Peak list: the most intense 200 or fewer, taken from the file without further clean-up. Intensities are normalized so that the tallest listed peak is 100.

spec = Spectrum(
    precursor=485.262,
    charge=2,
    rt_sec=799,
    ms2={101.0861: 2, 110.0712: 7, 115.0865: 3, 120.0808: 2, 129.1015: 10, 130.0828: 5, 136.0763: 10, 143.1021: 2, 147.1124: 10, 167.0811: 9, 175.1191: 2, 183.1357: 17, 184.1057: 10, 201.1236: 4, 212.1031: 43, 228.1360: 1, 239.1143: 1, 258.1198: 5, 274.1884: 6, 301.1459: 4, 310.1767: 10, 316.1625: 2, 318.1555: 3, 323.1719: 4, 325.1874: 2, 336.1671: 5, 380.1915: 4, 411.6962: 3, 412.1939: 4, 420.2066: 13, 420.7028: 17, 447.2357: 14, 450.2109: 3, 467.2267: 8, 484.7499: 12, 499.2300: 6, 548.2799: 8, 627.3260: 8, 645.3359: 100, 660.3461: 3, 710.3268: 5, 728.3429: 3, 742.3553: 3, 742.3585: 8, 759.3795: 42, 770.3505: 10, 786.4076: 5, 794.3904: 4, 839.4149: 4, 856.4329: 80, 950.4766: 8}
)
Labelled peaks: 147.11 is y1 +K, 310.18 is y2 +Y, 447.24 is y3 +H, 548.28 is y4 +T, 645.34 is y5 +P, 323.17 is y5^2, 759.38 is y6 +N, 380.19 is y6^2, 856.43 is y7 +P, 325.19 is b3 +LPN, 660.35 is b6 +PTH, 129.10 is y1-H2O, 627.33 is y5-H2O, 742.36 is y6-NH3, 420.21 is y7-NH3^2, 212.10 is internal PN, 239.11 is internal TH, 318.16 is internal PTH-H2O, 336.17 is internal PTH, 450.21 is internal NPTH, 499.23 is internal PTHY, 710.33 is internal PNPTHY, 110.07 is imm H, 136.08 is imm Y
Shortlist:
1) LPNPTHYK	99%
Molecular formula: C45H68N12O12
Calculated monoisotopic mass: 968.5080 Da
Matched intensity: 71%
Backbone bonds with an ion: 7 of 7
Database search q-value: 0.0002
Measured neutral mass: 968.509 Da
Order not shown by the fragments: none

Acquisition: Species sampled: Acipenser baerii. Digestion protease: trypsin. Instrument used: Orbitrap Exploris 480.